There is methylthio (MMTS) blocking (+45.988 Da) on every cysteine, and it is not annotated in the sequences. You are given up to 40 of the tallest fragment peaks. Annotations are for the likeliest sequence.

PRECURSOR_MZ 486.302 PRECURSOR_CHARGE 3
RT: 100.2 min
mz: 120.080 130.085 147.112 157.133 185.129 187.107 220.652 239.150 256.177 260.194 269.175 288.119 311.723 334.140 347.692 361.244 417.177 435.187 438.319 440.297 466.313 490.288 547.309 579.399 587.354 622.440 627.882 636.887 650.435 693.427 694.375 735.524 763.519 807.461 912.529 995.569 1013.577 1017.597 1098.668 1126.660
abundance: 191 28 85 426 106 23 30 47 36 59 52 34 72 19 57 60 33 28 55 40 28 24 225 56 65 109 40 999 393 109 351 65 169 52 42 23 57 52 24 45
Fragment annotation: 147.112 y1 +K; 260.194 y2 +I; 361.244 y3 +T; 490.288 y4 +E; 547.309 y5 +G; 694.375 y6 +F; 347.692 y6++; 807.461 y7 +I; 1017.597 y9 +PI; 587.354 y10++ +R; 636.887 y11++ +V; 693.427 y12++ +I; 185.129 b2 +AI; 440.297 b4 +VR; 220.652 b4++; 269.175 b5++ +P; 650.435 b6 +I; 763.519 b7 +I; 130.085 y1-NH3; 627.882 y11-H2O++; 157.133 a2; 622.440 a6; 735.524 a7; 256.177 int(VR); 288.119 int(GET); 334.140 int(FGE); 435.187 int(FGET); 466.313 int(IVRP); 120.080 imm(F)
Best match: AIVRPIIFGETIK
ID confidence: very high, 99%
Elemental formula: C69H117N17O17
Calculated mass: 1455.8813 Da
Backbone bonds with an ion: 12 of 12
Order not fixed by the main ion series: none

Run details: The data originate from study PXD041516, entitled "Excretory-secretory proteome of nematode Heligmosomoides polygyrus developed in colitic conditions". Organism of origin: Heligmosomoides polygyrus bakeri. The sample: material: excretory-secretory products; time: L4 stage (6 days post infection). The peptides come from proteins digested with trypsin. Data acquired on LTQ Orbitrap Elite.